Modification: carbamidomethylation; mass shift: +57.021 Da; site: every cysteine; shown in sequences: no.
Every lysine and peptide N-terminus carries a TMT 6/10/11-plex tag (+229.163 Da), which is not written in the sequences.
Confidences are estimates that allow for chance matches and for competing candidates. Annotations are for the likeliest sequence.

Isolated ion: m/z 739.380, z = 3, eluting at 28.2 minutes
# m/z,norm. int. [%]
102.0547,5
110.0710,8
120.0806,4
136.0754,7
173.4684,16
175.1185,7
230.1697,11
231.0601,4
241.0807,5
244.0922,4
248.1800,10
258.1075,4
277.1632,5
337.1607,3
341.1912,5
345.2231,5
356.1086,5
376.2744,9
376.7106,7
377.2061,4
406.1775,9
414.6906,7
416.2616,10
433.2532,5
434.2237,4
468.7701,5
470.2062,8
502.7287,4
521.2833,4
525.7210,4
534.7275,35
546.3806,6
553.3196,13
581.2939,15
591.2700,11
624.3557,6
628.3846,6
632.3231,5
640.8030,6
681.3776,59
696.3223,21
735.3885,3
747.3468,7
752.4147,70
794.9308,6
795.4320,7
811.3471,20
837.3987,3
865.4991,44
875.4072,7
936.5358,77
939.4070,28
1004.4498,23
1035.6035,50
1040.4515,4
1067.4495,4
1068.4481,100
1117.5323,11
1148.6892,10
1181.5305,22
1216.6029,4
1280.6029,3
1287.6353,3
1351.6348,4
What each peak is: 1068.4481 b7, 936.5358 y10, 752.4147 y8, 681.3776 y7, 1035.6035 y11, 865.4991 y9, 939.4070 b6, 1004.4498 b7-CH4SO, 1181.5305 b8, 696.3223 b4, 811.3471 b5, 581.2939 b3, 553.3196 y5, 1117.5323 b8-CH4SO, 230.1697 cleaved tag, 1148.6892 y12, 416.2616 y4, 110.0710 imm H, 376.7106 y8 2+, 747.3468 b5-CH4SO, 175.1185 y1, 875.4072 b6-CH4SO, 624.3557 y6, 433.2532 y9 2+, 632.3231 b4-CH4SO, 102.0547 imm E, 468.7701 y10 2+, 277.1632 y5 2+, 345.2231 y3, 341.1912 y7 2+, 120.0806 imm F, 1351.6348 b10, 434.2237 b2, 377.2061 b1, 1040.4515 a7, 1216.6029 b9-CH4SO, 231.0601 internal N[Deamidated]D, 244.0922 internal DQ, 258.1075 internal QE, 1280.6029 b9, 1287.6353 b10-CH4SO, 337.1607 internal AGAH, 735.3885 y8-NH3
Candidate peptides:
1) M[Oxidation]GFN[Deamidated]DQEIVALAGAHALGR: 99%
Modified residues: oxidation on M1 and deamidation on N4
Calculated mass: 2215.1258 Da
Matched intensity: 81%
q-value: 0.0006
Source protein: Peroxidase (CTHT_0054130, G0SBM7)
Protein positions: 225-243
Taxon: Chaetomium thermophilum

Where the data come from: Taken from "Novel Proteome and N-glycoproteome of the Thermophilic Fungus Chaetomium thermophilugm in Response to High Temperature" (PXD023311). Biological source: Thermochaetoides thermophila. The digesting enzyme was trypsin. Fragmentation: HCD; instrument: Q Exactive Plus.